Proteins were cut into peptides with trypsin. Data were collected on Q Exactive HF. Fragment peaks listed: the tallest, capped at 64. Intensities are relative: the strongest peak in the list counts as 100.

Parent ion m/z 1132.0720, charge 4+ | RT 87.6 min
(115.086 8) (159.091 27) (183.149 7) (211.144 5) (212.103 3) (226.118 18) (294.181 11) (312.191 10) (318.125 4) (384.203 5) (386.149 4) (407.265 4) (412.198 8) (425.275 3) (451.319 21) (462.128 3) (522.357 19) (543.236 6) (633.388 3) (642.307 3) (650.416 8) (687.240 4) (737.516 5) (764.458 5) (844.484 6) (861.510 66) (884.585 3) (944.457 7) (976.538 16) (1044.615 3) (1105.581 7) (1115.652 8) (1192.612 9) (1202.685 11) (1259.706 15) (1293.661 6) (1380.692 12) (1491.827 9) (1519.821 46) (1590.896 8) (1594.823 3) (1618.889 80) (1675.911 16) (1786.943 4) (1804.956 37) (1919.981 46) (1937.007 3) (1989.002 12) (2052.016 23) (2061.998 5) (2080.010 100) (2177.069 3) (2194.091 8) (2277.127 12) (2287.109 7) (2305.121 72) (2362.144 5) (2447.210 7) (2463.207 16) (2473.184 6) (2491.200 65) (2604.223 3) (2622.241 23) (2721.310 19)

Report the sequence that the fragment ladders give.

A neutral mass of 4524.259 Da follows from the precursor at m/z 1132.0720 with charge 4+.

Series: y; read from: C-terminus; start: water plus a proton (19.018):
y1 451.319: +432.301 = K(+304.21)
y2 522.357: +71.038 = A
y3 650.416: +128.059 = Q
y4 764.458: +114.042 = N
y5 861.510: +97.052 = P
y6 976.538: +115.028 = D
y7 1105.581: +129.043 = E
y8 1192.612: +87.031 = S
y9 1293.661: +101.049 = T
y10 1380.692: +87.031 = S
y12 1594.823: +214.131 = a gap, perhaps L/I + T
Gap from the last y ion to MH+: 2930.44 = an unassigned stretch

b ions: N-terminus first, starting mass one proton (1.007):
b1 737.516: +736.509 = K(+304.21) with the terminal +304.21
b2 884.585: +147.069 = F
b3 1044.615: +160.030 = C(+57.02)
b4 1115.652: +71.037 = A
b5 1202.685: +87.033 = S
b6 1259.706: +57.021 = G
b8 1519.821: +260.115 = a gap, perhaps L/I + M(+15.99), or P + Y
b9 1618.889: +99.068 = V
b10 1675.911: +57.022 = G
b11 1804.956: +129.045 = E
b12 1919.981: +115.025 = D
b13 2080.010: +160.029 = C(+57.02)
b14 2177.069: +97.059 = P
b15 2305.121: +128.052 = Q
b16 2491.200: +186.079 = W
b17 2622.241: +131.041 = M
b18 2721.310: +99.069 = V

The complement of y 1594.823 lies 210.14 from b 2721.310: a gap, perhaps L/I + P

These steps get as far as (tmtpro)-K(tmtpro)FC(cam)ASG<gap 260.115>VGEDC(cam)PQWMV<gap 210.14><gap 214.131>STSEDPNQAK(tmtpro), leaving the gaps open.

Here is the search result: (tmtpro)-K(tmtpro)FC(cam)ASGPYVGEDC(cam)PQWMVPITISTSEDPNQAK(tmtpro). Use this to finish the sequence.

- PY: calculated 260.116, observed 260.115
- PI: calculated 210.137, observed 210.14
- TI: calculated 214.132, observed 214.131
Total: 4524.259 Da calculated, 4524.259 Da from the precursor.

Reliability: 99%
Explained peaks:
2080.010	b13+
1618.889	b9+
2305.121	b15+
861.510	y5+
2491.200	b16+
1919.981	b12+
1519.821	b8+
1804.956	b11+
159.091	W immonium
2622.241	b17+
2052.016	a13+
451.319	y1+
2721.310	b18+
522.357	y2+
226.118	int(PQ)
2463.207	a16+
976.538	y6+
1675.911	b10+
1259.706	b6+
2277.127	a15+
1380.692	y10+
294.181	int(PIT-H2O)
1202.685	b5+
312.191	int(PIT)
1491.827	a8+
1192.612	y8+
1590.896	a9+
412.198	int(PQW)
650.416	y3+
1115.652	b4+
1105.581	y7+
2287.109	b15-H2O+
183.149	int(PI-CO)
2473.184	b16-H2O+
543.236	int(PQWM)
1293.661	y9+
844.484	y5-NH3+
764.458	y4+
737.516	b1+
2061.998	b13-H2O+
211.144	int(PI)
318.125	int(WM)
386.149	int(C(cam)PQ)
1786.943	b11-H2O+
2604.223	b17-H2O+
425.275	int(PITI)
642.307	int(PQWMV)
1044.615	b3+
884.585	b2+
633.388	y3-NH3+
212.103	int(PN)
462.128	int(GEDC(cam))
1594.823	y12+
2177.069	b14+